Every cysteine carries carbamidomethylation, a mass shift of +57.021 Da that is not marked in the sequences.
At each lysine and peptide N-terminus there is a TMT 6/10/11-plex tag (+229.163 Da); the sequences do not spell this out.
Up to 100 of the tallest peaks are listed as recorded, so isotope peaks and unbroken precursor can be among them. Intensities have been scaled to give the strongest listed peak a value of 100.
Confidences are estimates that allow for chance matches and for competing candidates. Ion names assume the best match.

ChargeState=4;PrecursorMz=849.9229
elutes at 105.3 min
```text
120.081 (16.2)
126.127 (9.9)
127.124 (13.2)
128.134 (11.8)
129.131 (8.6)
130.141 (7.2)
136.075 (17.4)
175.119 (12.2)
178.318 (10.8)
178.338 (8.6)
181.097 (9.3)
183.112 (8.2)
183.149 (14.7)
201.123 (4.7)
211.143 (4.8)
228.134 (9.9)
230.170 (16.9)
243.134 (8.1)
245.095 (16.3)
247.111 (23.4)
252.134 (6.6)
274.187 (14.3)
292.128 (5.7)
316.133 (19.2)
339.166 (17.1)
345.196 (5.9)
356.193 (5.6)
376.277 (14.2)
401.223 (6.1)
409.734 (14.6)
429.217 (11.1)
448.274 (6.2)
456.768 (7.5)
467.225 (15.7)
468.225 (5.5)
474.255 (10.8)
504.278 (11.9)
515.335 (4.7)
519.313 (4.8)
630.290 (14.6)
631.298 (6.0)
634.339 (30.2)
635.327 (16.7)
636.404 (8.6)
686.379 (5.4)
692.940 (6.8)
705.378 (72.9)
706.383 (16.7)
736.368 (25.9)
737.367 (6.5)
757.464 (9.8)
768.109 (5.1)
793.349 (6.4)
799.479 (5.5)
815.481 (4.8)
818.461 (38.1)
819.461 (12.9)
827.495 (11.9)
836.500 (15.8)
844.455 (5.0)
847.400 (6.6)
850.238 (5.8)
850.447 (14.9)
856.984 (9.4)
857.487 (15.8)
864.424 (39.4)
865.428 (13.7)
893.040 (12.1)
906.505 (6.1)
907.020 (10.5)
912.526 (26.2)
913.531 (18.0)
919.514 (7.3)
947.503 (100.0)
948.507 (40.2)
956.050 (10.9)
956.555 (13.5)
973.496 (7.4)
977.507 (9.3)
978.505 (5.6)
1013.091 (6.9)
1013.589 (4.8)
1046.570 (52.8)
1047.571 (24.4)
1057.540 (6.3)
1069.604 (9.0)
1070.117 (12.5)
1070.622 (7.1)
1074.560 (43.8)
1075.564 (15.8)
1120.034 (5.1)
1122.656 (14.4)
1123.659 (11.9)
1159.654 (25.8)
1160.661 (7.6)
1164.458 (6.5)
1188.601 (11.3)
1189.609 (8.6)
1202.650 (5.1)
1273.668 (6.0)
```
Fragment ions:
120.081,imm. F
126.127,reporter ion
127.124,reporter ion
128.134,reporter ion
129.131,reporter ion
130.141,reporter ion
175.119,y1
183.112,int LS-H2O
183.149,int IP-CO
201.123,int LS
211.143,int IP
230.170,intact tag
243.134,int LE
245.095,int PM[Oxidation]
274.187,y2
316.133,int PM[Oxidation]A
429.217,int IPM[Oxidation]A
448.274,b2
504.278,y4
519.313,b3
634.339,b4
705.378,b5
706.383,b5 isotope
736.368,y6
737.367,y6 isotope
818.461,b6
819.461,b6 isotope
847.400,y7-NH3
864.424,y7
865.428,y7 isotope
919.514,a7
947.503,b7
948.507,b7 isotope
977.507,y8
978.505,y8 isotope
1046.570,b8
1047.571,b8 isotope
1057.540,y9-NH3
1074.560,y9
1075.564,y9 isotope
1159.654,b9
1160.661,b9 isotope
1188.601,y10
1189.609,y10 isotope
Potential peptides: {"AFADALEVIPM[Oxidation]ALSENSGM[Oxidation]NPIQTMTEVR": "99%"}
Modifications: oxidation on M11 and oxidation on M19
Precursor mass error: +0.3 ppm
From protein: T-complex protein 1 subunit epsilon (CCT5, P48643)
Protein positions: 450-478
Organism: Homo sapiens
Observed mass: 3395.662 Da

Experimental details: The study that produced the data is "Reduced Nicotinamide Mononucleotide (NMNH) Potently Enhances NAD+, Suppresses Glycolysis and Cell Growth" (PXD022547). The sample was prepared from Homo sapiens. Recorded for this sample: material: cultured cells. Digestion: trypsin. How were the spectra acquired? On Orbitrap Fusion Lumos, using HCD.